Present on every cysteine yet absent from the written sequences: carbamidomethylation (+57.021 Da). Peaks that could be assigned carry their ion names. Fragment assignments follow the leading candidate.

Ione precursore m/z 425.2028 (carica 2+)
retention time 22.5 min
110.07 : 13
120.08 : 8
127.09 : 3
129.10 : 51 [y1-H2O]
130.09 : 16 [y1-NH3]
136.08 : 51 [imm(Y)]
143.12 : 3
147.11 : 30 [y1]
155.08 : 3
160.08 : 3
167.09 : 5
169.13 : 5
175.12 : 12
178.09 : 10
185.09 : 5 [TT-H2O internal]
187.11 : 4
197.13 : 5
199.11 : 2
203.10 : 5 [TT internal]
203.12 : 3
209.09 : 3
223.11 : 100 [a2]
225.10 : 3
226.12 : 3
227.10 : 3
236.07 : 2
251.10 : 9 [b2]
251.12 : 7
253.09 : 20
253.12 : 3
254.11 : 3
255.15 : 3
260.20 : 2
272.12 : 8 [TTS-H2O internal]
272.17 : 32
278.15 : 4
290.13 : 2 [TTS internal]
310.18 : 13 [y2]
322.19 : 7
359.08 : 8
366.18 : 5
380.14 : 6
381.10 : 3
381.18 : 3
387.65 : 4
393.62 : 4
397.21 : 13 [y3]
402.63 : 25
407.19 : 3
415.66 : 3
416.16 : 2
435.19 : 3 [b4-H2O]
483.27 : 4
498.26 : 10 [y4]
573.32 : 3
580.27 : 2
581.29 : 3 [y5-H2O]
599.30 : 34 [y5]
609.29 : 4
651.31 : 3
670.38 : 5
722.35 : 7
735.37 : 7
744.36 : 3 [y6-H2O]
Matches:
* SYTTSYK	confident, 98%
PTMs: none | Matched intensity: 56% | Precursor neutral mass: 848.391 Da

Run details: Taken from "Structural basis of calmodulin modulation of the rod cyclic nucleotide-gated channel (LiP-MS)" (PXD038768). The sample material stems from Bos taurus. Sample details: material: rod outer segment membranes. The protein sample was treated with trypsin for digestion. Acquisition details: instrument Orbitrap Exploris 480, fragmentation HCD.